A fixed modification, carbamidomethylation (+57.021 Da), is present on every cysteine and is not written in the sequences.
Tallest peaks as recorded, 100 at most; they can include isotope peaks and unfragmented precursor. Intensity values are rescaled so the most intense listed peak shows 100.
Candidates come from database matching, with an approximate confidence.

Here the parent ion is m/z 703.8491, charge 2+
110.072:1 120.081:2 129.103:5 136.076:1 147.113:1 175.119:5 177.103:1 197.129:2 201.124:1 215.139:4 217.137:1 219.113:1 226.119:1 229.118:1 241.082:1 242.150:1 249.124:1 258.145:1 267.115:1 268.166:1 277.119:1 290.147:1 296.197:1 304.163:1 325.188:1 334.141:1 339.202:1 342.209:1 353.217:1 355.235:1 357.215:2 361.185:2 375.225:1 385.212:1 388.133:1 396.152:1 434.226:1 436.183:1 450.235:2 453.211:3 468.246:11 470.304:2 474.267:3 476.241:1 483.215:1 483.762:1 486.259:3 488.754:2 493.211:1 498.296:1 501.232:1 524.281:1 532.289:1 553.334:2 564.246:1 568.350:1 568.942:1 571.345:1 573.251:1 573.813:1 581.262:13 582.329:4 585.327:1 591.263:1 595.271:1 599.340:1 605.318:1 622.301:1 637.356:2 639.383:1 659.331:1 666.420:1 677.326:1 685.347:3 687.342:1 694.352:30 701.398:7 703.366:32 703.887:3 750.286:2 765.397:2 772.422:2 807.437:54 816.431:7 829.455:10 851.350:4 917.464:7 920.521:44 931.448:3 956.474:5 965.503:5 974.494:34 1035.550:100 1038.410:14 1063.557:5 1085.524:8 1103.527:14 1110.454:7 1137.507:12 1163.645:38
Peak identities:
| m/z | ion |
|---|---|
| 974.494 | y9+ |
| 1103.527 | b11+ |
| 1085.524 | b11-H2O+ |
| 701.398 | y6+ |
| 917.464 | y8+ |
| 816.431 | y7+ |
| 129.103 | a2+ |
| 175.119 | y1+ |
| 956.474 | y9-H2O+ |
| 474.267 | y4+ |
| 120.081 | imm F |
| 450.235 | y8-H2O++ |
| 361.185 | y3+ |
| 304.163 | b3+ |
Proposed sequence: VGFEGTDNLLGER (high)
Molecular formula: C60H95N17O22; Calculated monoisotopic mass: 1405.6838 Da; Intensity explained: 18%; Bonds covered: 9 of 12; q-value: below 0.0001; Neutral mass: 1405.684 Da; Order taken from the database: V1-F3, N8-L9

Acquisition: The study's record names Homo sapiens and Toxoplasma gondii RH. Recorded for this sample: strain: RH AP2XII-1 mAID / AP2XI-2 mAID; material: infected human foreskin fibroblast cells; genotype: AP2XII-1 and AP2XI-2 conditional double knockdown (auxin-inducible degron); treatment: indole-3-acetic acid (AP2 depletion); time: 48 h; medium: DMEM with 10% fetal bovine serum. Cleaved with trypsin. Spectrometer: Q Exactive HF.